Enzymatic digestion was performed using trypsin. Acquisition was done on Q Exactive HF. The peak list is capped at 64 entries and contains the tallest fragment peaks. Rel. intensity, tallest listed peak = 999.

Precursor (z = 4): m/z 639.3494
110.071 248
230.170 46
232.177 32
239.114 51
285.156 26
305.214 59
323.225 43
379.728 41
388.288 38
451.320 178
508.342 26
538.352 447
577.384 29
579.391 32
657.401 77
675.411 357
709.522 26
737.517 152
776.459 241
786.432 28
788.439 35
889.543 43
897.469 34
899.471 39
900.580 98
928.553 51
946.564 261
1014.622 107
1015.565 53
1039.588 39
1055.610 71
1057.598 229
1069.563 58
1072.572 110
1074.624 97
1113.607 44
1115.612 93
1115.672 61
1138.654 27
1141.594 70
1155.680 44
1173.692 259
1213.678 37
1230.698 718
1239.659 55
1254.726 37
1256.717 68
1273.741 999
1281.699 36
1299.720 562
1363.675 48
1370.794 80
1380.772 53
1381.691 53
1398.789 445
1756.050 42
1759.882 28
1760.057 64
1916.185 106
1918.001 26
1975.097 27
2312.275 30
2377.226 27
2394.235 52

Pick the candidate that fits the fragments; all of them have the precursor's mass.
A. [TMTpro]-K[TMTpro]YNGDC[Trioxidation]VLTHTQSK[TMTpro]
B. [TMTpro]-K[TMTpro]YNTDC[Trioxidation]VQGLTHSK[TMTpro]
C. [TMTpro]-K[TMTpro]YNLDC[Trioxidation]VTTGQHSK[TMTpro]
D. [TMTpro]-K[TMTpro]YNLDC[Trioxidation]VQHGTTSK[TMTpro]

Candidate B.

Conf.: 90%
Fragment annotation:
m/z 110.071: immonium H
m/z 239.114: internal TH
m/z 285.156: internal VQG
m/z 305.214: cleaved tag
m/z 379.728: y4-H2O++
m/z 451.320: y1
m/z 538.352: y2
m/z 657.401: y3-H2O
m/z 675.411: y3
m/z 709.522: a1
m/z 737.517: b1
m/z 776.459: y4
m/z 889.543: y5
m/z 900.580: b2
m/z 928.553: y6-H2O
m/z 946.564: y6
m/z 1014.622: b3
m/z 1057.598: y7-NH3
m/z 1074.624: y7
m/z 1115.672: b4
m/z 1155.680: y8-H2O
m/z 1173.692: y8
m/z 1213.678: b5-NH3
m/z 1230.698: b5
m/z 1363.675: b6-H2O
m/z 1381.691: b6